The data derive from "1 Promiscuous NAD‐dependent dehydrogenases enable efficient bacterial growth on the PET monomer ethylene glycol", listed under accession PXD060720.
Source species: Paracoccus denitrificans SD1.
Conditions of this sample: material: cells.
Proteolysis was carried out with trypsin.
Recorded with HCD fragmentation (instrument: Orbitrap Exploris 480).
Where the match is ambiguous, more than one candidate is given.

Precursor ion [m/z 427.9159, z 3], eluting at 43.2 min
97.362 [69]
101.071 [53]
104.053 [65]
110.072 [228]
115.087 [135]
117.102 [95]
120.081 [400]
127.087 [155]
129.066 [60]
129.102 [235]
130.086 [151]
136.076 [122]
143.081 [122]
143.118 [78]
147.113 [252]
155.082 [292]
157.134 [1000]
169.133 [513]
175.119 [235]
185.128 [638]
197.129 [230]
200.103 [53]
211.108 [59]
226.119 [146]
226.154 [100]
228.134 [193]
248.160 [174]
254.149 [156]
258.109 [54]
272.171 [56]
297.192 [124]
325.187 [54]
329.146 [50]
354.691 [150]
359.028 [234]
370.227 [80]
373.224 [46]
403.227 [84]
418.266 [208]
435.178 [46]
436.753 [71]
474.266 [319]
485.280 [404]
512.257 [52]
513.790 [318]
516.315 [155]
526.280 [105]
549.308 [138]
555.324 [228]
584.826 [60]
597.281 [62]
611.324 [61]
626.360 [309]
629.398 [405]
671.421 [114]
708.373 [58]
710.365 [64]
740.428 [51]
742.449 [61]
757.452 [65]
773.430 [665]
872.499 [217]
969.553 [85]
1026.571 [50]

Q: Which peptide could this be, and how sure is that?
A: LAAGPVFAHGITK (99%)

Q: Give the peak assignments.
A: 101.071: internal AG-CO; 110.072: imm H; 115.087: internal AA-CO; 120.081: imm F; 127.087: internal GP-CO; 129.066: internal AG; 129.102: y1-H2O; 130.086: y1-NH3; 143.081: internal AA; 147.113: y1; 155.082: internal GP; 157.134: a2; 169.133: internal PV-CO; 185.128: b2; 197.129: internal PV; 200.103: internal AAG; 226.119: internal AGP; 248.160: y2; 254.149: internal GPV; 325.187: internal AGPV; 418.266: y4; 436.753: y8(2+); 485.280: y9(2+); 513.790: y10(2+); 549.308: y11(2+); 555.324: y5; 584.826: y12(2+); 626.360: y6; 773.430: y7; 872.499: y8; 969.553: y9; 1026.571: y10

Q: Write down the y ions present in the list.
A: y1, y2, y4, y5, y6, y7, y8, y9, y10, y11 and y12.

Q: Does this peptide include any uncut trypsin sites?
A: Missed cleavages: none.